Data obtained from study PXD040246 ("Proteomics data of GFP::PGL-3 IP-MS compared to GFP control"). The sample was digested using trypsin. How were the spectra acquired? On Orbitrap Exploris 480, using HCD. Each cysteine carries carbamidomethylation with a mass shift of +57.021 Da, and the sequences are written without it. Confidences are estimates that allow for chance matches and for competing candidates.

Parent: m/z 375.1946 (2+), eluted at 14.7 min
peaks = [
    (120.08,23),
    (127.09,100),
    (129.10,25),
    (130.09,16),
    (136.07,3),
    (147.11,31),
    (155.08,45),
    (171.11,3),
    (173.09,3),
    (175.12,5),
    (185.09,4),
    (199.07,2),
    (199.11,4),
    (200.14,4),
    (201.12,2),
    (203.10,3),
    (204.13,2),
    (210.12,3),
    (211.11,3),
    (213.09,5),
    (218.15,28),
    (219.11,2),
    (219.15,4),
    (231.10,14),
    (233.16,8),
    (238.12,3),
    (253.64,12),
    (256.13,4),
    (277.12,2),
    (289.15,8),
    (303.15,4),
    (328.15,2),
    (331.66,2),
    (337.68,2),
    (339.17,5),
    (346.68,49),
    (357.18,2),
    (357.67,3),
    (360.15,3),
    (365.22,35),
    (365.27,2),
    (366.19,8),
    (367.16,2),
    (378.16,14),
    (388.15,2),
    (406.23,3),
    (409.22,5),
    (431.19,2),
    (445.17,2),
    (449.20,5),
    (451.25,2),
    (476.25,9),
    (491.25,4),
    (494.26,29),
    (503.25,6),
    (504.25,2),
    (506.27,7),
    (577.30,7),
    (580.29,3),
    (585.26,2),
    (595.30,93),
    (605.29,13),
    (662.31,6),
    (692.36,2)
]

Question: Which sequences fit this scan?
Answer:
* GPTEFAK	very high

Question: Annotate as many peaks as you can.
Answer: 147.11 -> y1, 218.15 -> y2, 365.22 -> y3, 494.26 -> y4, 595.30 -> y5, 692.36 -> y6, 346.68 -> y6^2, 155.08 -> b2, 256.13 -> b3, 129.10 -> y1-18, 130.09 -> y1-17, 200.14 -> y2-18, 201.12 -> y2-17, 476.25 -> y4-18, 577.30 -> y5-18, 289.15 -> y5-18^2, 337.68 -> y6-18^2, 238.12 -> b3-18, 367.16 -> b4-18, 585.26 -> b6-18, 127.09 -> a2, 366.19 -> p-18^2, 171.11 -> int PT-28, 199.11 -> int PT, 203.10 -> int TE-28, 213.09 -> int TE-18, 219.11 -> int FA, 231.10 -> int TE, 277.12 -> int EF, 328.15 -> int PTE, 360.15 -> int TEF-18, 378.16 -> int TEF, 449.20 -> int TEFA, 120.08 -> immonium F

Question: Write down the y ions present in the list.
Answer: y1, y2, y3, y4, y5 and y6.

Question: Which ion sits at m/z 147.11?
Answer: That peak, m/z 147.11, is y1: the last residue (K), charge 1+.

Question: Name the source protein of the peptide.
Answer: Pyruvate carboxylase 1 (pyc-1, O17732), residues 545 to 551.

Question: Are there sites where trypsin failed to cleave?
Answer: Count: 0.